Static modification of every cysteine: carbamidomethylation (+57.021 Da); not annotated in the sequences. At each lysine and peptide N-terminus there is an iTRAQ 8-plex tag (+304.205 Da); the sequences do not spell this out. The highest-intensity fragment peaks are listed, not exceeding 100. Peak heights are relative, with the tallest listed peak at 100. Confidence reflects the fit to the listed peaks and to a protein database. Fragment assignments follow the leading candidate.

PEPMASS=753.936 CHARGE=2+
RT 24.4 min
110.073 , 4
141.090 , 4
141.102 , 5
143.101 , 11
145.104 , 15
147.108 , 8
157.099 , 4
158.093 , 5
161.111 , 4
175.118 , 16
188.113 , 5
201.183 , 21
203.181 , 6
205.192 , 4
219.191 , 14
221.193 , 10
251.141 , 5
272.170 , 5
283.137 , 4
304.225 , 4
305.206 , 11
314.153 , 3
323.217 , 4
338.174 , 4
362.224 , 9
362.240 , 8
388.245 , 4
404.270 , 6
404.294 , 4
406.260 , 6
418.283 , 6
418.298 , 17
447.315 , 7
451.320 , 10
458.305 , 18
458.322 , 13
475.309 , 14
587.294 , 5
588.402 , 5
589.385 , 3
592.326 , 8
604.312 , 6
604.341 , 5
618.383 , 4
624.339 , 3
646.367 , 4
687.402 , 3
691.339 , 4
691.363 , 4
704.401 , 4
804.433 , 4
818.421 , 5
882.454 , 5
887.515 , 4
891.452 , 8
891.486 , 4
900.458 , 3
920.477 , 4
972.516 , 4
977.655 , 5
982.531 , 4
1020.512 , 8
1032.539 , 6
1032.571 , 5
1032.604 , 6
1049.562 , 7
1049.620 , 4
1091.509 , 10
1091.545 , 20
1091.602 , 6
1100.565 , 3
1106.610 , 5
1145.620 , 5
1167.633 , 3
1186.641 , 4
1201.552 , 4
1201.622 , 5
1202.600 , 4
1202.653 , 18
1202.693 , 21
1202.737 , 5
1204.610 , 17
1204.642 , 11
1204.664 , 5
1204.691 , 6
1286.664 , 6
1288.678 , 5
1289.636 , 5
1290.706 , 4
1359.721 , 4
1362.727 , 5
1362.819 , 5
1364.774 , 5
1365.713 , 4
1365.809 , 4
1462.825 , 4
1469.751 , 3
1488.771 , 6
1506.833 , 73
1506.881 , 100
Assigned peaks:
* 175.118 = y_1 +R
* 458.305 = y_4 +GLL
* 818.421 = y_8
* 1032.571 = y_10 +IT
* 362.240 = b_1 +G
* 475.309 = b_2 +I
* 588.402 = b_3 +I
* 1049.562 = b_8
* 1106.610 = b_9 +G
* 158.093 = y_1-NH3
* 447.315 = a_2
* 1506.881 = precursor
Top hit: GIITGSTDGLLR (good, 90%)
PTMs: only the fixed ones; Theoretical neutral mass: 1505.8720 Da; Backbone bonds with an ion: 7 of 11; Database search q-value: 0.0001

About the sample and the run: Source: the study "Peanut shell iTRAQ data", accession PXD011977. The sample was sourced from Arachis hypogaea. Conditions of this sample: run type: fraction series; material: shell; extract: high-pH reversed-phase peptide fraction; itraq channels: mixed treatment conditions. Protein digestion was performed with trypsin. The instrument used was TripleTOF 5600.